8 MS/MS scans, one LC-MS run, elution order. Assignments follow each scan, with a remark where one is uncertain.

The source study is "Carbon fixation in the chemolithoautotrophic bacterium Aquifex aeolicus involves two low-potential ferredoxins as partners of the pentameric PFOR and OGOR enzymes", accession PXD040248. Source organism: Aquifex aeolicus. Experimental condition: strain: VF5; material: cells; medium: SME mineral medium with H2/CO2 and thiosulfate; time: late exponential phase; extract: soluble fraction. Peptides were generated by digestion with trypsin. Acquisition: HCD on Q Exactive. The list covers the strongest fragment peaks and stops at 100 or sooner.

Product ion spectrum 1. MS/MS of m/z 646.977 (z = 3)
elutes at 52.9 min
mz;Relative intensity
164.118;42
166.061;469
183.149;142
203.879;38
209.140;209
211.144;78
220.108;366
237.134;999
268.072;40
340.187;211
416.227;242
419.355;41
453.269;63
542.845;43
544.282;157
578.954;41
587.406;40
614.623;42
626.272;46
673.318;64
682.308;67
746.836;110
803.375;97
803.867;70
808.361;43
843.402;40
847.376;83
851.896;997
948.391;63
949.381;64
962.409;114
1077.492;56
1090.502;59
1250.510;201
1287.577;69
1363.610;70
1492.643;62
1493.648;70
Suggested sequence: VHPIELC(cam)KDC(pam)EGAPGSR
Confidence in the match: 90%
Formula: C80H131N25O27S2; Backbone bonds with an ion: 11 of 16; Source protein: Sulfide-quinone reductase (sqr, O67931); Location: 413-429
Assignments: 416.227 y4; 544.282 y6; 673.318 y7; 847.376 y8; 962.409 y9; 1090.502 y10; 1250.510 y11; 1363.610 y12; 682.308 y12++; 1492.643 y13; 746.836 y13++; 803.375 y14++; 851.896 y15++; 237.134 b2; 209.140 a2; 183.149 int PI-CO; 211.144 int PI; 340.187 int PIE; 453.269 int PIEL; 1493.648 y13 isotope

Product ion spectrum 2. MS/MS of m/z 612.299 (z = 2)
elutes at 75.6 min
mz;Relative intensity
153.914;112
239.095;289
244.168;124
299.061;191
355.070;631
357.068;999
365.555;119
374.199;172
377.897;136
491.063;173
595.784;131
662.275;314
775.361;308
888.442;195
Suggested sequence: STFLID(cam)EEGR
Confidence in the match: 15%
Alternative assignments: STFLIDE(cam)EGR [10%]; STFLIDEE(cam)GR [10%]; none of these [65%]
Assignments (top candidate): 662.275 y5; 775.361 y6; 888.442 y7

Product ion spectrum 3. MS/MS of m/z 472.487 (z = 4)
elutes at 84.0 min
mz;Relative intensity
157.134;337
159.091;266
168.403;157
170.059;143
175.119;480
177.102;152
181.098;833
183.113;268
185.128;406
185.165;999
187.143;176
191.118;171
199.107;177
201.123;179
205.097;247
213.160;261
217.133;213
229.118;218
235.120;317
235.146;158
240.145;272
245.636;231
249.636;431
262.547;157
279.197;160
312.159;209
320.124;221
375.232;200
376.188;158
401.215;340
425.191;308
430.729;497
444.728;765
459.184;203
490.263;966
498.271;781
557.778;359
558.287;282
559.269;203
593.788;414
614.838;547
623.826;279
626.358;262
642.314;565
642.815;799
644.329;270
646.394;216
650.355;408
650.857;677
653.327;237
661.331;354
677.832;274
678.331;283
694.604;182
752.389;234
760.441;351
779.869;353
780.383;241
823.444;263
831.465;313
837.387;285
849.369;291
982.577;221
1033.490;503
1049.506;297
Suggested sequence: VLDGFAPHMKEYPPER selected as M+1
Confidence in the match: 99%
Formula: C86H128N22O24S; Backbone bonds with an ion: 9 of 15; Source protein: Myo-inositol-1-phosphate synthase GAPDH-like domain-containing protein (aq_1763, O67641); Location: 93-108
Assignments: 175.119 y1; 401.215 y3; 498.271 y4; 249.636 y4++; 661.331 y5; 1049.506 y8; 593.788 y9++; 642.314 y10++; 677.832 y11++; 837.387 y14++; 213.160 b2; 185.165 a2; 320.124 int DGF; 642.815 y10++ isotope; 678.331 y11++ isotope

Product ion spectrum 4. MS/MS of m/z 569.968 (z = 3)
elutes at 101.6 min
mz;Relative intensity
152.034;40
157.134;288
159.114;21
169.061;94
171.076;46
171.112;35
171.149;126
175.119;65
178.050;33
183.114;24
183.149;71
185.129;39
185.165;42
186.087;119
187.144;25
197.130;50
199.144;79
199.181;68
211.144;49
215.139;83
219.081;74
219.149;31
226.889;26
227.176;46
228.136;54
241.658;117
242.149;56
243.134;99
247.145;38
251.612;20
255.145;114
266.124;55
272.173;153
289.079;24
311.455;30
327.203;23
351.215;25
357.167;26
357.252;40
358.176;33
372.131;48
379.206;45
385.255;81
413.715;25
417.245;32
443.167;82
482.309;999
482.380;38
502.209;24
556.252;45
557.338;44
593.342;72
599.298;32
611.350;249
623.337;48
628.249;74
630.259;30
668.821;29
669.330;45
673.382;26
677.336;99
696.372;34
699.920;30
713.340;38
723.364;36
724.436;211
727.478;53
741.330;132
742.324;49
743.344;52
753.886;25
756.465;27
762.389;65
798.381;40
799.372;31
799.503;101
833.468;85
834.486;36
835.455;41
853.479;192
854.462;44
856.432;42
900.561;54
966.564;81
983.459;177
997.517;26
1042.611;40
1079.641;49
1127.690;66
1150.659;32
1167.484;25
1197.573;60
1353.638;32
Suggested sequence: no reliable match

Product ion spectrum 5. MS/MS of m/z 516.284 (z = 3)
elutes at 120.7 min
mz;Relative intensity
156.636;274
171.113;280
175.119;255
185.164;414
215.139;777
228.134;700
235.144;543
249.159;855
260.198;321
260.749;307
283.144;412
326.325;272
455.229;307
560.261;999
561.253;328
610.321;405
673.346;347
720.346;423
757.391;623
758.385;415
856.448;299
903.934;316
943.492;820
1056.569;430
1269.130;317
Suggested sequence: GGLVYLSVFYGKDK selected as M+1
Confidence in the match: 90%
Formula: C74H112N16O20; Backbone bonds with an ion: 6 of 13; Source protein: Reverse gyrase 2 (rgy2, O67226); Location: 312-325
Assignments: 610.321 y5; 757.391 y6; 856.448 y7; 943.492 y8; 1056.569 y9; 228.134 b3

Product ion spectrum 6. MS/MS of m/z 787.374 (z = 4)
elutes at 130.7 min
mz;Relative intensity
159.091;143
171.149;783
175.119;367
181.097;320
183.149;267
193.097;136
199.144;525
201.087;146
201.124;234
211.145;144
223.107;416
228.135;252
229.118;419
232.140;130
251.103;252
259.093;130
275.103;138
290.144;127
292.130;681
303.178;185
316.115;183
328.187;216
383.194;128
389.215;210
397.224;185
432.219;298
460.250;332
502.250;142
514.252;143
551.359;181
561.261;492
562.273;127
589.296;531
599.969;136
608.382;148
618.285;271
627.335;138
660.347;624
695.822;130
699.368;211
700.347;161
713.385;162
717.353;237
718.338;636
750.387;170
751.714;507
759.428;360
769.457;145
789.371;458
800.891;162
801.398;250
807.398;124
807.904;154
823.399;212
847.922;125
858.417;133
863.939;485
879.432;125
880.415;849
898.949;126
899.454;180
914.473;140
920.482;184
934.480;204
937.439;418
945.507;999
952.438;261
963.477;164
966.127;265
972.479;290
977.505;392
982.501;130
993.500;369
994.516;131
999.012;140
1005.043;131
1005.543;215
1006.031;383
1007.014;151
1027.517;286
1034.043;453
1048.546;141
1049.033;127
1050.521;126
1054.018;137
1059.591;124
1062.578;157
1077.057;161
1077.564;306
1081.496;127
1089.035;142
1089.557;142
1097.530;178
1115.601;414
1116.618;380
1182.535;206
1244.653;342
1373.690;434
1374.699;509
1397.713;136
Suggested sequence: YSPIWINTHFNHPNEITEYAEEAVDR selected as M+1
Confidence in the match: 90%
Formula: C142H201N37O45; Backbone bonds with an ion: 12 of 25; Source protein: Putative L-lysine 2,3-aminomutase aq_454 (aq_454, O66761); Location: 219-244
Assignments: 175.119 y1; 290.144 y2; 389.215 y3; 460.250 y4; 589.296 y5; 718.338 y6; 789.371 y7; 952.438 y8; 1081.496 y9; 1182.535 y10; 251.103 b2; 1373.690 b11; 1097.530 b18++; 223.107 a2; 159.091 Imm-W; 1374.699 b11 isotope

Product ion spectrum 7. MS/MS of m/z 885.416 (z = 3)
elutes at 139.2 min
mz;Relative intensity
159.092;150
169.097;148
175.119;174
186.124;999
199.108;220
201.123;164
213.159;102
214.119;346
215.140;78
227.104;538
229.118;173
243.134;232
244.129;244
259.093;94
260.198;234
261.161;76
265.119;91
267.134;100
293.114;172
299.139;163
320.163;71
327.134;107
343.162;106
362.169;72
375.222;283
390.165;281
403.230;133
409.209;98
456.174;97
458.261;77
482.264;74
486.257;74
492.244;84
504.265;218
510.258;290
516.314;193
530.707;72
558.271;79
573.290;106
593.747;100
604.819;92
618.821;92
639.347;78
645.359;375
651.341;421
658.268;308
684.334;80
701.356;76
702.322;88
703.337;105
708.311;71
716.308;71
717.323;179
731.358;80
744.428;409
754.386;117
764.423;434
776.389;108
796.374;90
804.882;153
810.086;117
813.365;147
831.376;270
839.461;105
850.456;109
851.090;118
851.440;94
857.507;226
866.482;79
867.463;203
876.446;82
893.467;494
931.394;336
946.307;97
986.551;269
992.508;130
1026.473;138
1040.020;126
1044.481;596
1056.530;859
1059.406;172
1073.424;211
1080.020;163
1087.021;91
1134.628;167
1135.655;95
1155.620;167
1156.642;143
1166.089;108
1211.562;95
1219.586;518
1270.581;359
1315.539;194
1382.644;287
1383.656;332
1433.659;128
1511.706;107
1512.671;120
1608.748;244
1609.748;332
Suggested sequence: NVEEDKSELPEYYYELFEDLK selected as M+2
Confidence in the match: 99%
Formula: C121H174N24O43; Backbone bonds with an ion: 14 of 20; Source protein: Uncharacterized protein aq_983 (aq_983, O67109); Location: 65-85
Assignments: 260.198 y2; 375.222 y3; 504.265 y4; 651.341 y5; 764.423 y6; 893.467 y7; 1056.530 y8; 1219.586 y9; 1382.644 y10; 1511.706 y11; 1608.748 y12; 804.882 y12++; 214.119 b2; 343.162 b3; 931.394 b8; 1044.481 b9; 1270.581 b11; 1433.659 b12; 717.323 b12++; 486.257 y4-H2O; 876.446 y7-NH3; 796.374 y12-NH3++; 1211.562 y19-NH3++; 1026.473 b9-H2O; 708.311 b12-H2O++; 186.124 a2; 199.108 int PE-CO; 201.123 int VE-CO; 215.140 int EL-CO; 227.104 int PE; 229.118 int VE; 243.134 int EL; 244.129 int DK; 259.093 int EE; 261.161 int LF; 265.119 int EY-CO; 293.114 int EY; 299.139 int YY-CO; 327.134 int YY; 390.165 int PEY; 456.174 int EYY; 458.261 int KSEL; 1383.656 y10 isotope; 1609.748 y12 isotope

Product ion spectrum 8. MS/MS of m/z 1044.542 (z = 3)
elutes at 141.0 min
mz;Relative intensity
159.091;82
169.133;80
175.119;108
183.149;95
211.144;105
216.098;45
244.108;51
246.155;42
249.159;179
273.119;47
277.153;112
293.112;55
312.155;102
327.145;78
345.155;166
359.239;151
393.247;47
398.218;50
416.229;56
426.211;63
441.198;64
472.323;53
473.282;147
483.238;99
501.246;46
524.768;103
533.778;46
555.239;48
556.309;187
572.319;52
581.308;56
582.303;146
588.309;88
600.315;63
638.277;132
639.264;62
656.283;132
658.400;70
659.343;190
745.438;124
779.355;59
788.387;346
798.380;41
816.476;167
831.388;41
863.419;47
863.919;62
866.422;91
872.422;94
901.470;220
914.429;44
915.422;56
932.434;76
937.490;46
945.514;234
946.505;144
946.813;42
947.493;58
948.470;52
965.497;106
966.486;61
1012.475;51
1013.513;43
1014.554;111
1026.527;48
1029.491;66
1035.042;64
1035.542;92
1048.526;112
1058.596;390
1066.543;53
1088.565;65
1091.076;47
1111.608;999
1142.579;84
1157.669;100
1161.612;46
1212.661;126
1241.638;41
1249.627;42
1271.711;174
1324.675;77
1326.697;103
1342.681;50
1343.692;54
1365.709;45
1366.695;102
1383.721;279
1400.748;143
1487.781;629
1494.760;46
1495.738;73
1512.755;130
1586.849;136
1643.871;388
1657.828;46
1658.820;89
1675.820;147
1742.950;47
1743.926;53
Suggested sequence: YLPVDENTPIVTLYEGNTPLIEADNLAR selected as M+1
Confidence in the match: 99%
Formula: C140H220N34O47; Backbone bonds with an ion: 22 of 27; Source protein: Threonine synthase (thrC2, O66740); Location: 14-41
Assignments: 175.119 y1; 246.155 y2; 359.239 y3; 659.343 y6; 788.387 y7; 901.470 y8; 1014.554 y9; 1111.608 y10; 556.309 y10++; 1212.661 y11; 1326.697 y12; 1383.721 y13; 1512.755 y14; 1675.820 y15; 277.153 b2; 473.282 b4; 588.309 b5; 831.388 b7; 932.434 b8; 1029.491 b9; 1142.579 b10; 1241.638 b11; 1342.681 b12; 1365.709 y13-H2O; 1366.695 y13-NH3; 1494.760 y14-H2O; 1495.738 y14-NH3; 1657.828 y15-H2O; 1658.820 y15-NH3; 1091.076 y20-H2O++; 914.429 b8-H2O; 1324.675 b12-H2O; 249.159 a2; 183.149 int LP-CO; 211.144 int LP; 216.098 int NT; 273.119 int GNT; 293.112 int YE; 312.155 int PVD; 441.198 int PVDE; 555.239 int PVDEN; 656.283 int PVDENT; 1343.692 b12 isotope